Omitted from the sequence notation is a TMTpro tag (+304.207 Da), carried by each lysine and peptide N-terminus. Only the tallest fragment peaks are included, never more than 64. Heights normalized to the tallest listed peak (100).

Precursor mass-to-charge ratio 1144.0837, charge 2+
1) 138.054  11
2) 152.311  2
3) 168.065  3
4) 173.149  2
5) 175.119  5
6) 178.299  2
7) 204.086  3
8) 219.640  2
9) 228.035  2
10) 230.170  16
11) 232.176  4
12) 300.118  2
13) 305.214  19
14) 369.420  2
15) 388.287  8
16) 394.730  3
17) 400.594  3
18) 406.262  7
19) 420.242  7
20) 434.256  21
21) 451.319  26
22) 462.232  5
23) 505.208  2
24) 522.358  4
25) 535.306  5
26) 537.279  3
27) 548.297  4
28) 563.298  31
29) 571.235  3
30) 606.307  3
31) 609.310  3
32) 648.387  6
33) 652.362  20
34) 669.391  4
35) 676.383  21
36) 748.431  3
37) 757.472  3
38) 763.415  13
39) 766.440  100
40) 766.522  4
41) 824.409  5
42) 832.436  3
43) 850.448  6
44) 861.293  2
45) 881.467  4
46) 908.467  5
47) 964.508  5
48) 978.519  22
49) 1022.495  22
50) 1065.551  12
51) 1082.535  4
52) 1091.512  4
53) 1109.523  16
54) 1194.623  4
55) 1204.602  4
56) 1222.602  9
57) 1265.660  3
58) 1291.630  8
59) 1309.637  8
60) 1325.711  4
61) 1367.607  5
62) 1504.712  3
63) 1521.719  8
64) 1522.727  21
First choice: EELSSGDSLSPDPW[Dioxidation]K, probability 0.90
Modifications: dioxidation on W14
Chemical formula: C87[13C]14H157N19[15N]4O36
Calculated mass: 2286.1513 Da
Matched intensity: 71%
Bonds covered: 13 of 14
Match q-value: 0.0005
Protein match: Afadin (Afdn, Q9QZQ1)
Species: Mus musculus
Order not fixed by the main ion series: G6-D7
Explained peaks:
internal SPD: 300.118
intact tag: 305.214
a1: 406.262
b1: 434.256
y1: 451.319
a2: 535.306
b2: 563.298
a3: 648.387
y2-NH3: 652.362
y2: 669.391
b3: 676.383
y3-H2O: 748.431
b4: 763.415
y3: 766.440
b5-H2O: 832.436
b5: 850.448
y4: 881.467
y5: 978.519
b7: 1022.495
y6: 1065.551
b8-H2O: 1091.512
b8: 1109.523
b9-H2O: 1204.602
b9: 1222.602
y8: 1265.660
b10-H2O: 1291.630
b10: 1309.637
b12: 1521.719

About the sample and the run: Source organism: Mus musculus. Sample conditions: strain: C57BL/6J; genotype: wild type; mixed in run: ages 6, 15, 24 and 30 months. Proteins were proteolysed with trypsin. MS instrument: Orbitrap Fusion Lumos.